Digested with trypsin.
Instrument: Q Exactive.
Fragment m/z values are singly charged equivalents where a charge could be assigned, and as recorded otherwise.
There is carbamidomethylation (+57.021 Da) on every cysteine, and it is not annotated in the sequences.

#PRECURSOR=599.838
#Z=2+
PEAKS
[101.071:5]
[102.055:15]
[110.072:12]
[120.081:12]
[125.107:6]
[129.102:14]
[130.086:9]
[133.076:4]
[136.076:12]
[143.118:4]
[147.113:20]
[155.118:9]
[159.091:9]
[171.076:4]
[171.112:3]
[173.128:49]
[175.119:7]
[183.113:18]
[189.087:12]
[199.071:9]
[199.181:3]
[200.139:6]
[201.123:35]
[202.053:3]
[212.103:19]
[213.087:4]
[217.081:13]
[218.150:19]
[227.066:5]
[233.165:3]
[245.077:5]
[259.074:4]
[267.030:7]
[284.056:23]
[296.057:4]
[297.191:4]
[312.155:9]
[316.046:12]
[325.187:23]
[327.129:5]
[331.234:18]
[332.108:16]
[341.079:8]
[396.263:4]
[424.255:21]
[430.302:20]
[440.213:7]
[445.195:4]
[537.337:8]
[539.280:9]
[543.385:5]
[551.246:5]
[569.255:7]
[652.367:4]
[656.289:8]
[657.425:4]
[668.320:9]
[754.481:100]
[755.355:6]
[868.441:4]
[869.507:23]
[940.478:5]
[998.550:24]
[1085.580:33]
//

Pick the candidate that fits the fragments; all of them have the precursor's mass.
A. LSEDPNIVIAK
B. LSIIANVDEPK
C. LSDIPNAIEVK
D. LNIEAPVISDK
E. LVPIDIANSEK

Result: A, LSEDPNIVIAK. Series b and y, matched ions: 14 for A, 4 for B, 4 for C, 2 for D and 2 for E.

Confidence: 99%
Explained peaks:
immonium E	102.06
y1-H2O	129.10
y1-NH3	130.09
y1	147.11
a2	173.13
b2-H2O	183.11
internal SE-CO	189.09
internal SE-H2O	199.07
y2-H2O	200.14
b2	201.12
internal PN	212.10
internal DP	213.09
internal SE	217.08
y2	218.15
internal ED-H2O	227.07
internal ED	245.08
b3-H2O	312.16
internal PNI	325.19
internal DPN	327.13
y3	331.23
internal SED	332.11
internal PNIV	424.26
y4	430.30
internal DPNI	440.21
b4	445.20
internal PNIVI	537.34
y5	543.39
b6	656.29
y6	657.43
y7	754.48
b8	868.44
y8	869.51
y9	998.55
y10	1085.58